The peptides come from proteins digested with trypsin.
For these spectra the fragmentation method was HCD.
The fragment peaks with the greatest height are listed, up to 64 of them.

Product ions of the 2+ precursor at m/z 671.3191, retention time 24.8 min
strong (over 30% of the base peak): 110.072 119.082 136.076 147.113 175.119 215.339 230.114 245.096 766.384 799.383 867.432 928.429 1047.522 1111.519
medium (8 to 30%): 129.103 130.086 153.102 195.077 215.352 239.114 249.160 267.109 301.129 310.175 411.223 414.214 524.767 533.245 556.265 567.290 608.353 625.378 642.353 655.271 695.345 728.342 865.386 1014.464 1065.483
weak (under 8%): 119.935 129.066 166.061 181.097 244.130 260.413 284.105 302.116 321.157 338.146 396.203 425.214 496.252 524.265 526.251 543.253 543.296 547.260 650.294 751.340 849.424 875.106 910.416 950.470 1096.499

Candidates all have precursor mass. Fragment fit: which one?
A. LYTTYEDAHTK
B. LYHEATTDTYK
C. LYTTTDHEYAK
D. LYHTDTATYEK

Option B, LYHEATTDTYK. b and y ions matched to peaks: 3 for A, 11 for B, 3 for C and 5 for D.

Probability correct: 99%
Ion assignments: y1 = 147.113, y2 = 310.175, y3 = 411.223, y4 = 526.251, y6 = 728.342, y7 = 799.383, y8 = 928.429, y9 = 1065.483, y9(2+) = 533.245, b3 = 414.214, b4 = 543.253, y1-H2O = 129.103, y1-NH3 = 130.086, y8-H2O = 910.416, b3-H2O = 396.203, b9-H2O = 1014.464, a2 = 249.160, internal HEA = 338.146, immonium H = 110.072, immonium Y = 136.076